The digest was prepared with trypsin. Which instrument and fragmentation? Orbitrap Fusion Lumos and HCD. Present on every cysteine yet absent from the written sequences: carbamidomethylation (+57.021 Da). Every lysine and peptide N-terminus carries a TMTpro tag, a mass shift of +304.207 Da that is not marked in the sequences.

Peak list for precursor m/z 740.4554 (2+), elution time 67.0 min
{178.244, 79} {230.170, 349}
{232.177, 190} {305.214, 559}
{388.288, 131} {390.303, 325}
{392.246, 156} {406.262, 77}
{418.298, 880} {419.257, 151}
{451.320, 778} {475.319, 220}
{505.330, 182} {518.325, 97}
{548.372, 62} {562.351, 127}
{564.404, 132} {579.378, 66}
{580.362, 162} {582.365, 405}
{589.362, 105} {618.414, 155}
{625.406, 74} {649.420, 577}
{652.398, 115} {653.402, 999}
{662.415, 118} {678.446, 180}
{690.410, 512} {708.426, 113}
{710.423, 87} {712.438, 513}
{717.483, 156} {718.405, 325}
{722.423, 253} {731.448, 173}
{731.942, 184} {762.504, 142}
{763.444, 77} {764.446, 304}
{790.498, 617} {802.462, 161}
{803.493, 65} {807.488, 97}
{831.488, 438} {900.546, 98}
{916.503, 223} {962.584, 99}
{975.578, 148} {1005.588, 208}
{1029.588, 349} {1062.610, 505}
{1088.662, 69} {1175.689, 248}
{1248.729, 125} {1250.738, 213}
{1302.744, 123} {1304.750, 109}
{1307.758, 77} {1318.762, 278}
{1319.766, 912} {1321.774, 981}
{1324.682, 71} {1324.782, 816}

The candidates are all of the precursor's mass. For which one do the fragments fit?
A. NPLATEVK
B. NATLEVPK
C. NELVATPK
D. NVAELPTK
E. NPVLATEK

D, peptide NVAELPTK. Per candidate, the matched b and y ions number 3 for A, 4 for B, 6 for C, 10 for D and 5 for E.

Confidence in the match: very strong
What each peak is: 451.320: y1; 649.420: y3; 762.504: y4; 962.584: y6; 419.257: b1; 518.325: b2; 589.362: b3; 718.405: b4; 831.488: b5; 1029.588: b7; 690.410: a4; 803.493: a5; 731.448: precursor-H2O++; 731.942: precursor-NH3++; 305.214: whole tag